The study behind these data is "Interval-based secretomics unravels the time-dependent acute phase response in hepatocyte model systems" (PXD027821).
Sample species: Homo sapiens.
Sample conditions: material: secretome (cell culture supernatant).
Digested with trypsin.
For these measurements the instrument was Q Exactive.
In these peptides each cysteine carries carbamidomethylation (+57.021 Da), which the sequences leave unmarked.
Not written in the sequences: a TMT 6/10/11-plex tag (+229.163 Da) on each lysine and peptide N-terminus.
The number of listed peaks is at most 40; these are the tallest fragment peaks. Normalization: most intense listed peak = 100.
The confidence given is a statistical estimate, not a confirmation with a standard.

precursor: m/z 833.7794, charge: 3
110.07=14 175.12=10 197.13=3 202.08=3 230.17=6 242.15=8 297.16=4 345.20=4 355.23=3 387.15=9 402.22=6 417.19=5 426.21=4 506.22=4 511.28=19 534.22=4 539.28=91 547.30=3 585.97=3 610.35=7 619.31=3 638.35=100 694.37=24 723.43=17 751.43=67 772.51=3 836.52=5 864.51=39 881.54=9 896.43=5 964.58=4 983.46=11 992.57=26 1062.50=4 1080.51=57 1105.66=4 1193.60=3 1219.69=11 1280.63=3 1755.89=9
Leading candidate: DGHVILQLNSIPSSDFLCVR - 99%
Chemical formula: C107[13C]4H180N29[15N]O33S
Precursor error: +0.4 ppm
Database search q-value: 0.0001
From protein: Complement C5 (C5, P01031)
Measured neutral mass: 2498.316 Da
Residues whose order the peaks leave open: S14-D15, L17-V19
Matched peaks: b_4 = 638.35 | b_3 = 539.28 | b_5 = 751.43 | y_9 = 1080.51 | b_6 = 864.51 | b_7 = 992.57 | y_5 = 694.37 | a_3 = 511.28 | a_5 = 723.43 | imm H = 110.07 | y_8 = 983.46 | b_9 = 1219.69 | y_1 = 175.12 | internal PSSD = 387.15 | internal LQ = 242.15 | b_9 2+ = 610.35 | tag ion = 230.17 | b_2 = 402.22 | a_6 = 836.52 | y_3-NH3 = 417.19 | y_7 = 896.43 | b_8 = 1105.66 | internal PSSDF = 534.22 | a_7 = 964.58 | b_1 = 345.20 | y_9-H2O = 1062.50 | y_11 = 1280.63 | internal ILQ = 355.23 | y_4 = 547.30 | internal NS = 202.08 | y_10 = 1193.60